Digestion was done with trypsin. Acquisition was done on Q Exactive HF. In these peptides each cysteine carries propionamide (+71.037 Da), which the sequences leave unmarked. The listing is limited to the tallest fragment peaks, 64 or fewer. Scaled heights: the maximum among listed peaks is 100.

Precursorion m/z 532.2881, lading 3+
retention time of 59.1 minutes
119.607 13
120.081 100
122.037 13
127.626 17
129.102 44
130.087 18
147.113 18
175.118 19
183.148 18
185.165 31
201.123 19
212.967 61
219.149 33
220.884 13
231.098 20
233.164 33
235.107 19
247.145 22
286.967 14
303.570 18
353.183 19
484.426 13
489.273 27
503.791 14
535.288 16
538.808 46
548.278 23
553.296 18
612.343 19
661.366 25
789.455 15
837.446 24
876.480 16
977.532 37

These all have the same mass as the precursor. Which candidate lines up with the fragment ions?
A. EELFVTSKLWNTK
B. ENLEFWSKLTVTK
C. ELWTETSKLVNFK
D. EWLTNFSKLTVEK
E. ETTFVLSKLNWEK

A: EELFVTSKLWNTK. Count of matched b and y ions: 9 for A, 1 for B, 1 for C, 1 for D and 2 for E.

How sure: very high, 99%
Explained peaks: 120.081 (immonium F), 129.102 (y1-H2O), 130.087 (y1-NH3), 147.113 (y1), 201.123 (int(VT)), 219.149 (int(FV-CO)), 231.098 (a2), 247.145 (int(FV)), 489.273 (y8(2+)), 538.808 (y9(2+)), 548.278 (y4), 612.343 (y10(2+)), 661.366 (y5), 789.455 (y6), 876.480 (y7), 977.532 (y8)